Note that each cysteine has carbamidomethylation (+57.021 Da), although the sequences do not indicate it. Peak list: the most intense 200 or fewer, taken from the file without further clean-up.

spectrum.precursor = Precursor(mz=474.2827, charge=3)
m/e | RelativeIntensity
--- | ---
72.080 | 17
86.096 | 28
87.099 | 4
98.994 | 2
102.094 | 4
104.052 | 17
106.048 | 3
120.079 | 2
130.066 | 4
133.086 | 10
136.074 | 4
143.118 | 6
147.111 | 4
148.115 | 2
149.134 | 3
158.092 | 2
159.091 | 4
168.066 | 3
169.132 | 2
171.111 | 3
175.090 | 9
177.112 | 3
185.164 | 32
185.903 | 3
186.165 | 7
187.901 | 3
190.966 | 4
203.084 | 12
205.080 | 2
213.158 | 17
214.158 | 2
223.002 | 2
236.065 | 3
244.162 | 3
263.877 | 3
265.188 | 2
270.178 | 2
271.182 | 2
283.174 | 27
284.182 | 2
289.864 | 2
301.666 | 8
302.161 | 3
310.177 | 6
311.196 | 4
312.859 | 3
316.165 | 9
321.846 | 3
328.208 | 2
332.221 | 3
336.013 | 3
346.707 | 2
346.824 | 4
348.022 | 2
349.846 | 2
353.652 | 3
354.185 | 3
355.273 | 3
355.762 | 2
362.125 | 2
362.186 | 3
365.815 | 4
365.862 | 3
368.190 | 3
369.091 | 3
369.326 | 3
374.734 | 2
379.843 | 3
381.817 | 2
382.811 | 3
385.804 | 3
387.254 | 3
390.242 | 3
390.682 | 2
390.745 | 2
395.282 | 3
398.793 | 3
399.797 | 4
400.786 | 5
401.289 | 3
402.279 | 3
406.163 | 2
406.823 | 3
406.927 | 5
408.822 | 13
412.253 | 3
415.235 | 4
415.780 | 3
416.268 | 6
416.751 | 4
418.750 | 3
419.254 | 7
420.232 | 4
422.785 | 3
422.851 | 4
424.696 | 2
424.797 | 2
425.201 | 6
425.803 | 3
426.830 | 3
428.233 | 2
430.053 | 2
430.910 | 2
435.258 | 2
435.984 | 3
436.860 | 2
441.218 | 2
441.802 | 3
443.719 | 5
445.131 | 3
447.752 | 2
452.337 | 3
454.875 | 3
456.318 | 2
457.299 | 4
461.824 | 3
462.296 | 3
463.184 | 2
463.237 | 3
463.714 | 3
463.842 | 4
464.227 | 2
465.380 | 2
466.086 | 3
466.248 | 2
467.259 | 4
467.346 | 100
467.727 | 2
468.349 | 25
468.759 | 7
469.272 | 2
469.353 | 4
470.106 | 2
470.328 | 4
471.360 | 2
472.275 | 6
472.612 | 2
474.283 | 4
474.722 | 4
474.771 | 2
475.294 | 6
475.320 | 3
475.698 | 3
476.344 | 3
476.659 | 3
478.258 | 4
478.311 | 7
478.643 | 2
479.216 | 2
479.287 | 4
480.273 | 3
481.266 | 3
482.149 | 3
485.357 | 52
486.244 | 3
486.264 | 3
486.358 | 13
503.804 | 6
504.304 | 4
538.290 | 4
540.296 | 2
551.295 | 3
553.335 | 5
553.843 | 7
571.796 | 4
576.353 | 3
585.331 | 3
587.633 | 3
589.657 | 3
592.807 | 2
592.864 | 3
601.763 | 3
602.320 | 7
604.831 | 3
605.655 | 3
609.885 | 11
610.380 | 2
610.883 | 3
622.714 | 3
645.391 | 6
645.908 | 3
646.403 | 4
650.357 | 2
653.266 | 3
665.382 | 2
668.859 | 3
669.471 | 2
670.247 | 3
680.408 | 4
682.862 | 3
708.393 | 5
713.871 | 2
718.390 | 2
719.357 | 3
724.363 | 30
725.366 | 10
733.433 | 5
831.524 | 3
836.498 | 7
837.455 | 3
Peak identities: 72.080 immonium V, 86.096 immonium L/I, 87.099 immonium L/I iso1, 104.052 immonium M, 147.111 y1+, 175.090 a2+, 203.084 b2+, 270.178 int LVG, 316.165 b3+, 390.242 y7++, 390.745 y7++ iso1, 415.235 b4+, 418.750 y8++, 456.318 y4+, 474.283 precursor+++, 503.804 y10++, 504.304 y10++ iso1, 553.335 y11++, 576.353 y5-NH3+, 585.331 b6+, 609.885 y12++, 645.391 y13++, 680.408 y6+, 836.498 y8+
Top candidate: MALVGLGVSHPVLK
Match probability: 99%
Modified residues: none
Precursor mass error: -0.6 ppm
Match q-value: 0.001
Observed mass: 1419.826 Da

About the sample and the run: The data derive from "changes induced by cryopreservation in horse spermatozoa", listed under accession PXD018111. The origin of the sample is Equus caballus. Sample details: material: spermatozoa; method: UHPLC-Q-TOF MS/MS, positive mode. Protease: trypsin. MS2 fragmentation method: CID.